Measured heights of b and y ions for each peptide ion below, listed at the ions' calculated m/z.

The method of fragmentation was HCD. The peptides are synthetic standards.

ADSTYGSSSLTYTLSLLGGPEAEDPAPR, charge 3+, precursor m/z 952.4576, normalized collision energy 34
175.119   175 (y1)
187.071   43 (b2)
272.172   112 (y2)
440.262   1000 (y4)
491.235   53 (y9^2+)
555.289   57 (y5)
684.331   93 (y6)
755.368   136 (y7)
981.464   223 (y9)
1038.485   205 (y10)
1095.506   558 (y11)
1208.591   141 (y12)

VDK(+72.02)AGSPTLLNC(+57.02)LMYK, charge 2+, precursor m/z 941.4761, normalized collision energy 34
147.113   424 (y1)
215.103   117 (b2)
310.176   311 (y2)
415.219   1000 (b3)
441.217   368 (y3)
486.256   165 (b4)
554.301   213 (y4)
1396.696   207 (y12)

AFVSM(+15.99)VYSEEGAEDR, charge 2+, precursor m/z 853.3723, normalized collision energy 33
175.119   199 (y1)
219.113   506 (b2)
290.146   124 (y2)
318.181   117 (b3)
405.213   83 (b4)
419.188   47 (y3)
490.226   32 (y4)
547.247   245 (y5)
552.249   74 (b5)
651.317   32 (b6)
676.290   177 (y6)
805.332   145 (y7)
814.380   8 (b7)
892.364   623 (y8)
901.412   7 (b8)
1055.428   1000 (y9)
1154.496   508 (y10)
1301.531   89 (y11)
1388.563   227 (y12)
1487.632   37 (y13)

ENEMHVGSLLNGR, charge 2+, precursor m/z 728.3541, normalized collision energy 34
175.119   1000 (y1)
244.093   280 (b2)
346.183   80 (y3)
373.135   274 (b3)
459.267   87 (y4)
476.770   140 (y9^2+)
641.235   266 (b5)
716.405   968 (y7)
815.473   518 (y8)
952.532   467 (y9)

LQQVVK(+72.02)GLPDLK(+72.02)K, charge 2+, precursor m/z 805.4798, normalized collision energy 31
147.113   392 (y1)
242.150   732 (b2)
347.229   402 (y2)
370.208   698 (b3)
393.242   13 (y6^2+)
421.753   24 (y7^2+)
460.313   215 (y3)
469.277   203 (b4)
521.811   12 (y8^2+)
568.345   139 (b5)
575.340   73 (y4)
672.393   1000 (y5)
684.909   38 (y11^2+)
768.461   13 (b6)
785.477   66 (y6)
825.483   22 (b7)
842.498   764 (y7)
1035.620   12 (b9)
1042.614   481 (y8)
1141.683   332 (y9)
1240.751   197 (y10)
1368.810   104 (y11)

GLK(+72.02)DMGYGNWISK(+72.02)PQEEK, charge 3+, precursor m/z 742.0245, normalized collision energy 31
147.113   265 (y1)
171.113   129 (b2)
267.132   4 (y4^2+)
276.155   78 (y2)
315.658   37 (y5^2+)
371.229   229 (b3)
405.198   130 (y3)
415.716   9 (y6^2+)
447.705   19 (b8^2+)
459.232   63 (y7^2+)
486.256   49 (b4)
597.766   56 (b10^2+)
608.814   9 (y9^2+)
617.296   120 (b5)
630.309   1000 (y5)
654.308   32 (b11^2+)
674.318   105 (b6)
830.425   88 (y6)
837.381   23 (b7)
846.409   21 (b14^2+)
894.403   170 (b8)
917.457   678 (y7)
1008.445   162 (b9)
1027.480   23 (y16^2+)
1030.542   147 (y8)
1194.525   16 (b10)
1216.621   16 (y9)
1307.609   10 (b11)
1607.770   22 (y13)

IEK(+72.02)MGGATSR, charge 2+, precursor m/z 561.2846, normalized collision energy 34
175.119   177 (y1)
243.134   162 (b2)
262.151   35 (y2)
363.199   59 (y3)
434.236   29 (y4)
440.221   84 (y8^2+)
443.250   294 (b3)
491.257   102 (y5)
548.279   962 (y6)
574.291   14 (b4)
679.319   1000 (y7)
860.418   14 (b8)
879.435   887 (y8)
1008.478   290 (y9)